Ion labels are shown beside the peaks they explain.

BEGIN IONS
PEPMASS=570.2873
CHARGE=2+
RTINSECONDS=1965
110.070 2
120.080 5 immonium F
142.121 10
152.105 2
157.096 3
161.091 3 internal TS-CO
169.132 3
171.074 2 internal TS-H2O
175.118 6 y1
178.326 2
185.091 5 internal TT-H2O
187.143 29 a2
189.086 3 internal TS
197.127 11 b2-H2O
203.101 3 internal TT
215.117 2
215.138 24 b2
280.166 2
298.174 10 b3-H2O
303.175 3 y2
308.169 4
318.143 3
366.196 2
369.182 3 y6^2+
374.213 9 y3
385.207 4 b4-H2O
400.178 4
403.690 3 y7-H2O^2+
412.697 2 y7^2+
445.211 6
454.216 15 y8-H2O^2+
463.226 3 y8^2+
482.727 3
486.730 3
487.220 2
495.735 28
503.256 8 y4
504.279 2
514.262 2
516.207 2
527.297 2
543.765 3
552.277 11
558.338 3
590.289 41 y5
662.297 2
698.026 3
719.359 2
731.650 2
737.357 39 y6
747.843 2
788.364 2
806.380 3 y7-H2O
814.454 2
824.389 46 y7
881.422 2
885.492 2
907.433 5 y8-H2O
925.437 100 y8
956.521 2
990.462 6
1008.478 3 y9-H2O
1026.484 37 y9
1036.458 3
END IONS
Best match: ITTSFSEAQR, 0.99
Modifications: none; Elemental formula: C48H78N14O18; Monoisotopic mass: 1138.5619 Da; Intensity explained: 76%; Cleavages seen: 9 of 9; Precursor neutral mass: 1138.560 Da

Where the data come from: Organisms in this study: Yarrowia lipolytica and Rhodotorula toruloides. Recorded for this sample: strain: IFO0880; material: cells; method: label-free data-dependent acquisition, Orbitrap Fusion Lumos. The peptides come from proteins digested with trypsin. Acquired with HCD fragmentation.